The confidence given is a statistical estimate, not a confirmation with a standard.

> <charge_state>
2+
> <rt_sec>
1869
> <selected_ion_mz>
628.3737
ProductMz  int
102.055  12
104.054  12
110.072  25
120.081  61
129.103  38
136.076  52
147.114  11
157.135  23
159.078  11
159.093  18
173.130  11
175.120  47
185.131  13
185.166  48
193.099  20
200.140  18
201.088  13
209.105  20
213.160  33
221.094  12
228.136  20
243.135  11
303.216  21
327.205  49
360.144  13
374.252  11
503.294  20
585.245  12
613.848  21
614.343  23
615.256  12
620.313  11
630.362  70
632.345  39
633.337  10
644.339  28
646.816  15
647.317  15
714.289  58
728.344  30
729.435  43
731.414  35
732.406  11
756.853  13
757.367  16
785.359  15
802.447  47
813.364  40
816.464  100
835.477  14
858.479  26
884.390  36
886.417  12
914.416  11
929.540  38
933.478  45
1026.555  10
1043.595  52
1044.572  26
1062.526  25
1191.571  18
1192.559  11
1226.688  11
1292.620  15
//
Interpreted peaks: 175.12 is y1 +R; 630.36 is y6; 729.44 is y7 +V; 816.46 is y8 +S; 929.54 is y9 +L; 1043.60 is y10 +N; 213.16 is b2 +VL; 327.21 is b3 +N; 1026.56 is y10-NH3; 185.17 is a2; 102.06 is immonium E
Peptide call: VLNLSVGEVLGR
Est. probability: 0.99
Alternatives: -
Modified residues: none | Bond coverage: 6 of 11 | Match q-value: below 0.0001 | From protein: RNA polymerase sigma factor 54 interaction domain protein (DEACI_1113, A0A8S0X436) | Residues whose order the peaks leave open: V1-L2, G7-G11
Likely co-fragmented peptide: AHNFDEVALGYTEEMAVEEAKR (4+, m/z 628.05): 209.11 is b2; 303.22 is y2; 374.25 is y3; 503.29 is y4; 585.25 is b5; 714.29 is b6; 731.41 is y6; 802.45 is y7; 813.36 is b7; 884.39 is b8; 1062.53 is y9; 1191.57 is y10; 1292.62 is y11

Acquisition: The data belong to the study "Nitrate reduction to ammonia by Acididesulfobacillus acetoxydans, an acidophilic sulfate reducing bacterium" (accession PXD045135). Species of origin: Acididesulfobacillus acetoxydans. Recorded for this sample: strain: DSM 29876; material: cells; medium: anoxic basal medium with glycerol and yeast extract; time: mid-exponential phase; treatment: nitrate as electron acceptor (20 mM nitrate). The peptides result from digestion with trypsin. Mass spectrometer: Orbitrap Exploris 480. Fragmentation method: HCD.